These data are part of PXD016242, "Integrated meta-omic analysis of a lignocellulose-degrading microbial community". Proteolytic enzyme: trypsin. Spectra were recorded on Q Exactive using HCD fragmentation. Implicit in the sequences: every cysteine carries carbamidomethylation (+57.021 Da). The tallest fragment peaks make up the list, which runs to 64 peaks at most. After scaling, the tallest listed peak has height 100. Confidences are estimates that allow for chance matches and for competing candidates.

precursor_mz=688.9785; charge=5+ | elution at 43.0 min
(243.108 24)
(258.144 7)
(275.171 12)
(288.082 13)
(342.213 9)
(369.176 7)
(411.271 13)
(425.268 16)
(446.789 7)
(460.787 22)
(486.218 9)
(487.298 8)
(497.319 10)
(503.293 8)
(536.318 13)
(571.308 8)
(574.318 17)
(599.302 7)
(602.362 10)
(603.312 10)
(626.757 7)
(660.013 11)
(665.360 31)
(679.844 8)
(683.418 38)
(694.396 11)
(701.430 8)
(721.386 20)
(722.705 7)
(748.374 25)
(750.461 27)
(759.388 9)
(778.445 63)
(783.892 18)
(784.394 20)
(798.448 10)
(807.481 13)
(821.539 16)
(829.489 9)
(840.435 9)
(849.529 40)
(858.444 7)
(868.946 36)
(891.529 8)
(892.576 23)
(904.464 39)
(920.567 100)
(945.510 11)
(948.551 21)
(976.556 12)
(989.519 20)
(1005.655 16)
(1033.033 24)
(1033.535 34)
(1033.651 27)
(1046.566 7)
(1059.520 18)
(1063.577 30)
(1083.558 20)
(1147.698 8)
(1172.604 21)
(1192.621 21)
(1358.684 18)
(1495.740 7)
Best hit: LLNRPVGVAINQTSGLAGIAHWINSHFGLEGAK (prob. 0.99)
Mass error: +2.4 ppm
Matched intensity: 64%
Backbone bonds with an ion: 21 of 32
Source protein: Pyruvate carboxyltransferase (Cthe_3157, A3DK73)
Residues: 378-410
Species: Acetivibrio thermocellus
Residues whose order the peaks leave open: L1-R4, P5-G7, G15-L16, N24-S25, G28-E30, G31-K33
Annotated peaks: 275.171 [y_3]; 574.318 [y_6]; 721.386 [y_7]; 858.444 [y_8]; 1059.520 [y_10]; 1172.604 [y_11]; 1358.684 [y_12]; 679.844 [y_12^2]; 1495.740 [y_13]; 748.374 [y_13^2]; 783.892 [y_14^2]; 840.435 [y_15^2]; 868.946 [y_16^2]; 904.464 [y_17^2]; 603.312 [y_17^3]; 989.519 [y_19^2]; 660.013 [y_19^3]; 1033.033 [y_20^2]; 1083.558 [y_21^2]; 722.705 [y_21^3]; 497.319 [b_4]; 750.461 [b_7]; 849.529 [b_8]; 425.268 [b_8^2]; 920.567 [b_9]; 460.787 [b_9^2]; 1033.651 [b_10]; 1147.698 [b_11]; 258.144 [y_3-17]; 821.539 [a_8]; 892.576 [a_9]; 1005.655 [a_10]; 243.108 [int. NQ]; 784.394 [y_14^2 isotope]; 1033.535 [y_20^2 isotope]
Probable co-eluting peptide: DGDIFQVVLSQR [z=2] - 288.082 [b_3]; 503.293 [y_4]; 602.362 [y_5]; 701.430 [y_6]; 829.489 [y_7]; 976.556 [y_8]